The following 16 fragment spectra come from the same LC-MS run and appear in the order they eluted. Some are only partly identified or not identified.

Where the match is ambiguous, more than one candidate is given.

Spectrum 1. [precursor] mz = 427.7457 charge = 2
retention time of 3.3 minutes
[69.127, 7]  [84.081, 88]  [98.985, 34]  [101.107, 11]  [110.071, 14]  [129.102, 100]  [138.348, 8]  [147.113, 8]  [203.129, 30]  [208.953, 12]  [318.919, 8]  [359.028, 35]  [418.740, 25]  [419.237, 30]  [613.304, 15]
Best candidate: KLNSAGHK
Assignment confidence: moderate
Matched peaks: y1 at 147.113 | y6 at 613.304 | y1-H2O at 129.102 | a1 at 101.107 | p-H2O++ at 418.740 | p-NH3++ at 419.237 | Imm-K-NH3 at 84.081 | Imm-H at 110.071

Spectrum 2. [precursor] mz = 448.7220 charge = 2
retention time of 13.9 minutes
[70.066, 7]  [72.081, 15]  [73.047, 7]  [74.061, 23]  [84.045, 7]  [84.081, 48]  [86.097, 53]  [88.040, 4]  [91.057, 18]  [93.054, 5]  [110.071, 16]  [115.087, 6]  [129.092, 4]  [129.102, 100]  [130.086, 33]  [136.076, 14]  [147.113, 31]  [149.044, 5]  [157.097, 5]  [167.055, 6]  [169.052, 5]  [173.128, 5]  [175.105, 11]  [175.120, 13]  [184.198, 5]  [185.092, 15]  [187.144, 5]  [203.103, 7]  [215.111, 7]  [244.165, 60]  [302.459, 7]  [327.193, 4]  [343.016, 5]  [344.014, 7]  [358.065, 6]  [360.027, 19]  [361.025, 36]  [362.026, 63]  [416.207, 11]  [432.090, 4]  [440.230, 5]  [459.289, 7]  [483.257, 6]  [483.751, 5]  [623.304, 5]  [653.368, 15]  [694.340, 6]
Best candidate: TTATYDPK
Assignment confidence: moderate
Matched peaks: y1 at 147.113 | y2 at 244.165 | y5 at 623.304 | y6 at 694.340 | b2 at 203.103 | y1-H2O at 129.102 | y1-NH3 at 130.086 | b2-H2O at 185.092 | a1 at 74.061 | a2 at 175.105 | Imm-P at 70.066 | Imm-K-NH3 at 84.081 | Imm-D at 88.040 | Imm-Y at 136.076

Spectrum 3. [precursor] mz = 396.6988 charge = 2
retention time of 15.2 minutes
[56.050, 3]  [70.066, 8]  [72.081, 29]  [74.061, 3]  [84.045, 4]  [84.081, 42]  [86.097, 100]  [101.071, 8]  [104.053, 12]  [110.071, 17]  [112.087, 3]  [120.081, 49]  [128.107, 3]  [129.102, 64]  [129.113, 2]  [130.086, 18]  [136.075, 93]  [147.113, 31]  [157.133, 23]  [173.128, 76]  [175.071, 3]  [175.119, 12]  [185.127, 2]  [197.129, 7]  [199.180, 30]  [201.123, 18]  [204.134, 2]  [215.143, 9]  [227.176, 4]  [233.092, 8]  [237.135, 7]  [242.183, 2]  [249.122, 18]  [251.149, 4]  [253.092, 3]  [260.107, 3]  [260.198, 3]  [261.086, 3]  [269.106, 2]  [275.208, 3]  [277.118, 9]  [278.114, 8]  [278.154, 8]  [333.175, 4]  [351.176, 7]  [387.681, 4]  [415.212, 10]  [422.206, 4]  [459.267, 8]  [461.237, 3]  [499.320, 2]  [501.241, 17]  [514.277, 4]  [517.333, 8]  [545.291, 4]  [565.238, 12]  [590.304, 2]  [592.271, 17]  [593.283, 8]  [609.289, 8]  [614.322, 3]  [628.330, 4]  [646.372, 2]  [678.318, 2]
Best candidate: SIMQGEK
Assignment confidence: low
Matched peaks: y1 at 147.113 | y3 at 333.175 | y4 at 461.237 | y5 at 592.271 | b2 at 201.123 | y1-H2O at 129.102 | y1-NH3 at 130.086 | a2 at 173.128 | Imm-E-H2O at 84.045 | Imm-K-NH3 at 84.081 | Imm-L/I at 86.097 | Imm-Q at 101.071 | Imm-M at 104.053

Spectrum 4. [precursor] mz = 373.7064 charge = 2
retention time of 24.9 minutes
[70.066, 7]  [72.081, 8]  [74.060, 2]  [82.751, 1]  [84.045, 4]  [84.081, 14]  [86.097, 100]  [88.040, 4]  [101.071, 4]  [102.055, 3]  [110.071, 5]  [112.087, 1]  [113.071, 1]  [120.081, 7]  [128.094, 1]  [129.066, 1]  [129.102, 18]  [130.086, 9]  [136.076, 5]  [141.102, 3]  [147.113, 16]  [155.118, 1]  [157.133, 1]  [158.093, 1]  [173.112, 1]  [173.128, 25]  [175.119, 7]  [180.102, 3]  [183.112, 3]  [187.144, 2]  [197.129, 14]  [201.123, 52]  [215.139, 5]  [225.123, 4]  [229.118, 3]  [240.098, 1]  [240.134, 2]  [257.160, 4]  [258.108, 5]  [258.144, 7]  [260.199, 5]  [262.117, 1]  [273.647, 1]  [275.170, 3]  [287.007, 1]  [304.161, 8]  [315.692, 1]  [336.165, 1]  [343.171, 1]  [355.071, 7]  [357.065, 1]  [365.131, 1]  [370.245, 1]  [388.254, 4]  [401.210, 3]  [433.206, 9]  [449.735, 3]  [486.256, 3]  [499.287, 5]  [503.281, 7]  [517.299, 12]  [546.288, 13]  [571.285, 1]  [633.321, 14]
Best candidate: SLEAAQK
Assignment confidence: low
Matched peaks: y1 at 147.113 | y2 at 275.170 | y5 at 546.288 | y5++ at 273.647 | b2 at 201.123 | y1-H2O at 129.102 | y1-NH3 at 130.086 | y2-H2O at 257.160 | y2-NH3 at 258.144 | b2-H2O at 183.112 | a2 at 173.128 | Imm-E-H2O at 84.045 | Imm-K-NH3 at 84.081 | Imm-L/I at 86.097 | Imm-Q at 101.071 | Imm-E at 102.055

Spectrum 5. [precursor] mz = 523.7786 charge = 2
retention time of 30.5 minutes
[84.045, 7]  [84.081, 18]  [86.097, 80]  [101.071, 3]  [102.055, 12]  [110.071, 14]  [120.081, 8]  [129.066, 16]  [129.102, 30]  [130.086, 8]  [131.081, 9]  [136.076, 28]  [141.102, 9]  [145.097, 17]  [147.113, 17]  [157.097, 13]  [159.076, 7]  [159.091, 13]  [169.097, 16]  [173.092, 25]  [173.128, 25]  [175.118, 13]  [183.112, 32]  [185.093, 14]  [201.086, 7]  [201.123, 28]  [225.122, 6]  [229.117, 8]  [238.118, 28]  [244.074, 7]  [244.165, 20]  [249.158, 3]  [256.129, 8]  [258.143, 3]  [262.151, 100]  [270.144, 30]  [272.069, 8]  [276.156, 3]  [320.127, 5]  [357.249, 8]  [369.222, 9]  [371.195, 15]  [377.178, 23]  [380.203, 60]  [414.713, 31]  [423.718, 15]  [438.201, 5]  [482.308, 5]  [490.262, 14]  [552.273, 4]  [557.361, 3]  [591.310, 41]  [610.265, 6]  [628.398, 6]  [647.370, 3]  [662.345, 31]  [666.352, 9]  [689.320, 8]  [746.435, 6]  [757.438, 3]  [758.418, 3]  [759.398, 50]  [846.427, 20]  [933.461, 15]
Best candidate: not identified

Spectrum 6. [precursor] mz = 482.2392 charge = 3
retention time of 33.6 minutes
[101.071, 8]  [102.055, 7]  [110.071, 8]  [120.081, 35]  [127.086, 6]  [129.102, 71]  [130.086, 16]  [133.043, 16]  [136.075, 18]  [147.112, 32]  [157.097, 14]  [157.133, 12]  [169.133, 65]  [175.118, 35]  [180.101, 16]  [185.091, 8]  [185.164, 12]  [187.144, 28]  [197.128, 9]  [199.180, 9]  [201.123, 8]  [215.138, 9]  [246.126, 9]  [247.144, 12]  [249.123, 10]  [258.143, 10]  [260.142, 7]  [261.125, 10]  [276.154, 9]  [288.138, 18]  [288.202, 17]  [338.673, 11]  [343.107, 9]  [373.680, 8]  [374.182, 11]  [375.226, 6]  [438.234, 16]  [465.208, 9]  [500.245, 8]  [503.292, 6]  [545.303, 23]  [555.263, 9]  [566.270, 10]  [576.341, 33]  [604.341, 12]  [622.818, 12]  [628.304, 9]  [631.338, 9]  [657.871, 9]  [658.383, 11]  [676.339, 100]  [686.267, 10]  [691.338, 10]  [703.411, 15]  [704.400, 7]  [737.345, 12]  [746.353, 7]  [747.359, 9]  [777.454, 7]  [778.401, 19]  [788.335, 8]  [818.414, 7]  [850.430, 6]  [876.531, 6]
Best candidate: not identified

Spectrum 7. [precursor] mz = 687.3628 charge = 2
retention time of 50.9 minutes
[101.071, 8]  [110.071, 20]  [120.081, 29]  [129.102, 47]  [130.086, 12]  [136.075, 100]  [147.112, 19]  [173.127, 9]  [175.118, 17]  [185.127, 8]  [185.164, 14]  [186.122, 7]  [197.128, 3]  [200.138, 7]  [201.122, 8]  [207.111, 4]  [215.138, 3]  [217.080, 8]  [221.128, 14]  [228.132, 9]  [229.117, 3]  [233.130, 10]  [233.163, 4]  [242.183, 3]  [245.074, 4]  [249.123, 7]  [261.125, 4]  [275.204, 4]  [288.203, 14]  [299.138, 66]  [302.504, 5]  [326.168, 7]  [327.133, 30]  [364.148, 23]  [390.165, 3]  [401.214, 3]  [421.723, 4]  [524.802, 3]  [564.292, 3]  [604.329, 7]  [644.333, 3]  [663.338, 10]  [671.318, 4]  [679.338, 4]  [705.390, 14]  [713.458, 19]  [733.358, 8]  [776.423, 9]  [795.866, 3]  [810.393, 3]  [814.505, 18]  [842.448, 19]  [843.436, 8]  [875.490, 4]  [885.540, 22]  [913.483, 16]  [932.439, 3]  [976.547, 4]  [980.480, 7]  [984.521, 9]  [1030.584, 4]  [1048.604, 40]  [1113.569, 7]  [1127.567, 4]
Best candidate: not identified

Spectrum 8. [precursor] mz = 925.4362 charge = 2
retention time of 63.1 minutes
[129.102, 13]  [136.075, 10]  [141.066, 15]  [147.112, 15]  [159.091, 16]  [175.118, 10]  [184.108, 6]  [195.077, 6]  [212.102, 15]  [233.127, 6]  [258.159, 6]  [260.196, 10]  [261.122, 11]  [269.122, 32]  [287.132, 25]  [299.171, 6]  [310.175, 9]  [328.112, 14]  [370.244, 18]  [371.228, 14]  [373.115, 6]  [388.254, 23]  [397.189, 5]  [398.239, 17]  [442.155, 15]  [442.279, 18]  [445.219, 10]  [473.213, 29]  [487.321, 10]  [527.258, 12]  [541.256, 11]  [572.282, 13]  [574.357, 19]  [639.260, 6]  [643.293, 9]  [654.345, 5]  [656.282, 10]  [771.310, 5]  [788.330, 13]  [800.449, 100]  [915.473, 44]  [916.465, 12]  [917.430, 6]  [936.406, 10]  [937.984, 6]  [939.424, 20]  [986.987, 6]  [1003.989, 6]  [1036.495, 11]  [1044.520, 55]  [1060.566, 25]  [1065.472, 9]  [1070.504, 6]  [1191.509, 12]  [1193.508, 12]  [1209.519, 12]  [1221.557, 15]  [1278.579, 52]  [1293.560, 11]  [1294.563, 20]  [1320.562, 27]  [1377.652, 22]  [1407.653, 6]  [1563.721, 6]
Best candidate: no reliable match

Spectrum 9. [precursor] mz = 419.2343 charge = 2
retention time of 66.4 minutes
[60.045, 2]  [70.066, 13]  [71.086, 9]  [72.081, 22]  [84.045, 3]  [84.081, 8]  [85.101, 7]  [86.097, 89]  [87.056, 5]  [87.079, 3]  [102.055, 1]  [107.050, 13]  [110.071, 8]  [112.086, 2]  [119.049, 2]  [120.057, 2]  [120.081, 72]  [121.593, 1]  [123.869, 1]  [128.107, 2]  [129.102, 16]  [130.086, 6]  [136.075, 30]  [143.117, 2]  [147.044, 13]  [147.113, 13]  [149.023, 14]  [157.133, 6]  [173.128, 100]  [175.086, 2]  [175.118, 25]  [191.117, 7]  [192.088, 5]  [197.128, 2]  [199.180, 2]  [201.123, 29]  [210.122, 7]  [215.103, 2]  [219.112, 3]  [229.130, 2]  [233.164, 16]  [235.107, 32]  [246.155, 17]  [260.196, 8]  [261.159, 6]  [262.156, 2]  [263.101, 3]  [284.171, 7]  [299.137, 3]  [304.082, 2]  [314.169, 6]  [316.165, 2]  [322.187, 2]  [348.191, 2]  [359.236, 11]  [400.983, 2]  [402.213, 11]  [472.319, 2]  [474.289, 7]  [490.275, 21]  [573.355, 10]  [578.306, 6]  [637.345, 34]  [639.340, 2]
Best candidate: unassigned

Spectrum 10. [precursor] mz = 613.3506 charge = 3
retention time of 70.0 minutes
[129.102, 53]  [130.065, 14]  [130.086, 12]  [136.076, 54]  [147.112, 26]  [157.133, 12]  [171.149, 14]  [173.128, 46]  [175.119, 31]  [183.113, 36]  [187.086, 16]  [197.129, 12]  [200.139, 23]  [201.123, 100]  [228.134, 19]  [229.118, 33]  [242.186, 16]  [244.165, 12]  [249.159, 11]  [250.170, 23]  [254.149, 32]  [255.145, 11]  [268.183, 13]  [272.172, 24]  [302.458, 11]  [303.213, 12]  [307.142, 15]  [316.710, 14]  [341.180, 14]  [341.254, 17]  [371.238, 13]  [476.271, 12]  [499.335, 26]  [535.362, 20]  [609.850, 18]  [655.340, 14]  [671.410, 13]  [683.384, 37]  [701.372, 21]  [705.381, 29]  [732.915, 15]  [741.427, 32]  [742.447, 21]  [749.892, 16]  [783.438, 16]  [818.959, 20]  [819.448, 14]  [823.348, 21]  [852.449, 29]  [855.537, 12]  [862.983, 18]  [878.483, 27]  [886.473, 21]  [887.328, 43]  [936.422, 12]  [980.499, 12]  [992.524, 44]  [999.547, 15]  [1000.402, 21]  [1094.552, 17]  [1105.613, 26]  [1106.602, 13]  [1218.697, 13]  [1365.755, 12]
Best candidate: LSATVFLINHEAAVVPR picked at isotope +1
Assignment confidence: high
Molecular formula: C84H137N23O23
Matched peaks: y1 at 175.119 | y2 at 272.172 | y3 at 371.238 | y7 at 741.427 | y8 at 878.483 | y9 at 992.524 | y10 at 1105.613 | y11 at 1218.697 | y11++ at 609.850 | y12 at 1365.755 | y12++ at 683.384 | y13++ at 732.915 | y15++ at 818.959 | b2 at 201.123 | b15++ at 783.438 | y2-NH3 at 255.145 | b2-H2O at 183.113 | b3-H2O at 254.149 | a2 at 173.128 | a3 at 244.165
Looks chimeric with: LKVPPPINQFTQTLDK [z=3] - y1 at 147.112 | b2 at 242.186 | b3 at 341.254 | y4 at 476.271 | b5 at 535.362 | y6 at 705.381 | y7 at 852.449 | y8 at 980.499 | y9 at 1094.552

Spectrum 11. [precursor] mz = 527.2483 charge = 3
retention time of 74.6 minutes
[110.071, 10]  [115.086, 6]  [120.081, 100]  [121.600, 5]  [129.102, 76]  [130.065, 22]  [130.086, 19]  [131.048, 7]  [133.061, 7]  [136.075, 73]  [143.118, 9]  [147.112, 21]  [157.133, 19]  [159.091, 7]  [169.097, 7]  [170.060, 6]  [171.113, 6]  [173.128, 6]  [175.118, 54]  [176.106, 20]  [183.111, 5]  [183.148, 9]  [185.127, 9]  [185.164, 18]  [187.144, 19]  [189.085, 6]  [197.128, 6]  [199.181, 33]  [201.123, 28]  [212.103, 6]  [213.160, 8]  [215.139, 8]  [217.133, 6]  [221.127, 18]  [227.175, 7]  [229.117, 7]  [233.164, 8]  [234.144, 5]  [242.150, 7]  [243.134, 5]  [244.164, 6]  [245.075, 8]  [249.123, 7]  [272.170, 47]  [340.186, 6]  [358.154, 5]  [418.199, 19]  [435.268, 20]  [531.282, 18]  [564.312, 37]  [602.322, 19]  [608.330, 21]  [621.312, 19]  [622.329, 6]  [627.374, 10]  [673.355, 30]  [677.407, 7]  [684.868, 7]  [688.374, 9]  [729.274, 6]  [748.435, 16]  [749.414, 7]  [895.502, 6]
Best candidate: no reliable match

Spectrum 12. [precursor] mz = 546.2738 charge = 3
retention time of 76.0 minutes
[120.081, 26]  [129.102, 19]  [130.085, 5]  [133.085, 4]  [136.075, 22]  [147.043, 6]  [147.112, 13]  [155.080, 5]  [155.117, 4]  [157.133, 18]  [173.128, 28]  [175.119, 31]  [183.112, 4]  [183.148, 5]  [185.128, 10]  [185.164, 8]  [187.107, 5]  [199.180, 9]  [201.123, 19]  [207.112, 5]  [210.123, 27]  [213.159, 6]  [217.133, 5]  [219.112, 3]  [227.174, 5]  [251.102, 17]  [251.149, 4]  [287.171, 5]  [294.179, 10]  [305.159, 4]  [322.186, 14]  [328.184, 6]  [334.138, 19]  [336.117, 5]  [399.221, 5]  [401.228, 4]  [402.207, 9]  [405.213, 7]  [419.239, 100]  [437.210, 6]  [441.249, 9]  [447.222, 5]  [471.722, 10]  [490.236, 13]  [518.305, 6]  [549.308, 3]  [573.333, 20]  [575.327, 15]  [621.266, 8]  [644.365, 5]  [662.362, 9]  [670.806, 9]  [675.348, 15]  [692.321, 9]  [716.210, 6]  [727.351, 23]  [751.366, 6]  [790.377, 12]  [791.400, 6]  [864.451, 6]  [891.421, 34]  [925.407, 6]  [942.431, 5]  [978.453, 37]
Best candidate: unidentified
Some peaks fit a peptide that may have been co-isolated: LSTDSFFFK [z=2] - y1 at 147.112 | b2 at 201.123 | y2 at 294.179 | y3 at 441.249 | y5 at 675.348 | y6 at 790.377 | y7 at 891.421 | y8 at 978.453

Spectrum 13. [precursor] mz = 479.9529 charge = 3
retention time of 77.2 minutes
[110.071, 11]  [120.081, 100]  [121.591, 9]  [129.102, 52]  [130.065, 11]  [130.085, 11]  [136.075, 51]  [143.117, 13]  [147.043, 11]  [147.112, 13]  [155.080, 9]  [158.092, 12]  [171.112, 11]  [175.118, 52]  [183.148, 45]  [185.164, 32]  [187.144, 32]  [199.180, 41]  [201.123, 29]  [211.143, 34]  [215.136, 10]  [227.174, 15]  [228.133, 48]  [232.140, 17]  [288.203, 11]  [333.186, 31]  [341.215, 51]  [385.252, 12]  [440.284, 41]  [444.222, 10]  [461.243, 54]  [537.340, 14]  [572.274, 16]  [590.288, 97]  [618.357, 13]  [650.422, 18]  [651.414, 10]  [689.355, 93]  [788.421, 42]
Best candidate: not identified

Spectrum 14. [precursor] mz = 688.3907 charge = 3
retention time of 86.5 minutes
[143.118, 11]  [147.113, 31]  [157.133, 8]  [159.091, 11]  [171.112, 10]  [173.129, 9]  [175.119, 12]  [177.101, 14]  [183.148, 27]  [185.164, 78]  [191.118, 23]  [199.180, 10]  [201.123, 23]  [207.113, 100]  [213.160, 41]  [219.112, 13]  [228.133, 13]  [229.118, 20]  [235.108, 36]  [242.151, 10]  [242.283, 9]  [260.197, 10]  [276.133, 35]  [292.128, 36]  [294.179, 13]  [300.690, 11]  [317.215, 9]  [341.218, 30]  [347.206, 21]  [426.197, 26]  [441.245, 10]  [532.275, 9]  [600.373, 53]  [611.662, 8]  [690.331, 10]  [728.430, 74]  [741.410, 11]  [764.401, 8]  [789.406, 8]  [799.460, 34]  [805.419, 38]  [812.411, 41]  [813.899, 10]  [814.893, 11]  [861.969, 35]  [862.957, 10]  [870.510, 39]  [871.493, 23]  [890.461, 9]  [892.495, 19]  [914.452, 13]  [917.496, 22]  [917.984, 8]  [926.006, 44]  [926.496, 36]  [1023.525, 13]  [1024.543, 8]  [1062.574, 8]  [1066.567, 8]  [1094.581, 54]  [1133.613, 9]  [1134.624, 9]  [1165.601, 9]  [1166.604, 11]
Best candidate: INILIEPNDGLPQIIC[Carbamidomethyl]LK
Assignment confidence: very low
Matched peaks: y1 at 147.113 | y2 at 260.197 | y7 at 871.493 | y14++ at 805.419 | y15++ at 861.969 | b2 at 228.133 | b3 at 341.218

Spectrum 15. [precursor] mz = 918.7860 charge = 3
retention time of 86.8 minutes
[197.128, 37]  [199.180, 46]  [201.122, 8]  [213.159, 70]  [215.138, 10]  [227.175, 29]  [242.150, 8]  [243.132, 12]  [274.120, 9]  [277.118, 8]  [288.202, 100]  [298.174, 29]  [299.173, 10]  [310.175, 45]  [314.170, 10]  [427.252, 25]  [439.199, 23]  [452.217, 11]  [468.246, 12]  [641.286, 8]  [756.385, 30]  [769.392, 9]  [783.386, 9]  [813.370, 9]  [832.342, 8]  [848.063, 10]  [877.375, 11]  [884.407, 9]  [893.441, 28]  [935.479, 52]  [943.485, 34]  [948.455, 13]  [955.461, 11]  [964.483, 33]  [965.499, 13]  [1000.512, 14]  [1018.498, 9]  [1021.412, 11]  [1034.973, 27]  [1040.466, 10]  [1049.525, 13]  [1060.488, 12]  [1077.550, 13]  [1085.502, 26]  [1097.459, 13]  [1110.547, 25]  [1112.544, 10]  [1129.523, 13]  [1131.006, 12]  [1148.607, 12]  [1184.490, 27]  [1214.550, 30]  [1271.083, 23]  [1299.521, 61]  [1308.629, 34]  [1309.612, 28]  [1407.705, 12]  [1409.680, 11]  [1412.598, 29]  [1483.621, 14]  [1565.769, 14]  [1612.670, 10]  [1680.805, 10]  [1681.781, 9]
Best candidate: none found

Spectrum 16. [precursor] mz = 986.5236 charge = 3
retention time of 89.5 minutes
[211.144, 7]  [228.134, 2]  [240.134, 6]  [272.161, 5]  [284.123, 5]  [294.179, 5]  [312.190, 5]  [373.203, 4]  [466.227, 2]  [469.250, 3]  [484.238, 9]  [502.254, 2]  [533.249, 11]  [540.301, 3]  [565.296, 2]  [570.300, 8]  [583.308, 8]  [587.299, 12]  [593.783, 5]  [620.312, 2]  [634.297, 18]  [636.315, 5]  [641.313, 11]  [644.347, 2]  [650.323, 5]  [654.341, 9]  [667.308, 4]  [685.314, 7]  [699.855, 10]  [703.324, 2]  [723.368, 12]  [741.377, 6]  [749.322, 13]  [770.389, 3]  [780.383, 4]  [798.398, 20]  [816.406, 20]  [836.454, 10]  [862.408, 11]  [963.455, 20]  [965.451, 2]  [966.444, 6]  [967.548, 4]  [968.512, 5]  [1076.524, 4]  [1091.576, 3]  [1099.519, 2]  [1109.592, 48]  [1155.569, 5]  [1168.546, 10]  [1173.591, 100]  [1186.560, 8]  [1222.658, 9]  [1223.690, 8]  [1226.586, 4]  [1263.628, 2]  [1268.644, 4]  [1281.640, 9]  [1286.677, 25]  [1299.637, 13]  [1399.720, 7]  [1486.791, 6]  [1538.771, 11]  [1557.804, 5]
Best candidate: no reliable match
Some peaks fit a peptide that may have been co-isolated: SLATEGSGLPADSLVASILPITLDTPM[Oxidation]NR [z=3] - b3 at 272.161 | b5 at 502.254 | y4 at 533.249 | y5 at 634.297 | b8 at 703.324 | y6 at 749.322 | b9 at 816.406 | y7 at 862.408 | y8 at 963.455 | y10 at 1173.591 | b13 at 1186.560 | y11 at 1286.677 | b14 at 1299.637 | y13 at 1486.791

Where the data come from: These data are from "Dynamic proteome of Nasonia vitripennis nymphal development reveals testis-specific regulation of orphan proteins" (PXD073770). The material is from Nasonia vitripennis. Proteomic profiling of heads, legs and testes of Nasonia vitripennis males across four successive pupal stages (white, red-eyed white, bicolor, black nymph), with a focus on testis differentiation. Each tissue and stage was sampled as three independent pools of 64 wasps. Proteins were subjected to digestion with trypsin. Acquisition instrument: Q Exactive HF.